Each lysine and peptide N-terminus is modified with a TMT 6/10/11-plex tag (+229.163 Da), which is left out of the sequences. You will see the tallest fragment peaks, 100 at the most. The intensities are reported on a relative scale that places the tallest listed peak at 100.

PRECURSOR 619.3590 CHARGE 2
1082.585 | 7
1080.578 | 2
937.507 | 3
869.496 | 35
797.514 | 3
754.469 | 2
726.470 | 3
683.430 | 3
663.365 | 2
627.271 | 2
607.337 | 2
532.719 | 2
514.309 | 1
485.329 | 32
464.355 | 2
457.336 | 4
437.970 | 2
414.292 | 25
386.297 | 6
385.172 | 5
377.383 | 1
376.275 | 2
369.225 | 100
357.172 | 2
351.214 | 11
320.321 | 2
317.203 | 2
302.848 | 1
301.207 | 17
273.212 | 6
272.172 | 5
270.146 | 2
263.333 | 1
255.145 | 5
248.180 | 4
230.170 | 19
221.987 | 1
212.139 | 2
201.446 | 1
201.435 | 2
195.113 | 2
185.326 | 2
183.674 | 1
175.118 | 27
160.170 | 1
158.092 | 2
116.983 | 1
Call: ALAPTADPPR (confidence 0.99)
Modifications: only the fixed ones; Chemical formula: C52[13C]4H93N14[15N]O16; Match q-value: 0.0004
Fragment annotation:
mz,ion
158.092,y1-NH3
175.118,y1
195.113,internal-PP
230.170,whole tag
255.145,y2-NH3
270.146,internal-APT
272.172,y2
273.212,a1
301.207,b1
351.214,y3-H2O
369.225,y3
385.172,internal-PTAD
386.297,a2
414.292,b2
457.336,a3
485.329,b3
683.430,b5
726.470,a6
754.469,b6
869.496,b7
937.507,y9

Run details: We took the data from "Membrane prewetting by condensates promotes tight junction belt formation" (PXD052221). The material is from Canis lupus familiaris. Recorded for this sample: strain: MDCK-II. Digestion of the proteins employed trypsin. Recorded on Orbitrap Fusion Lumos.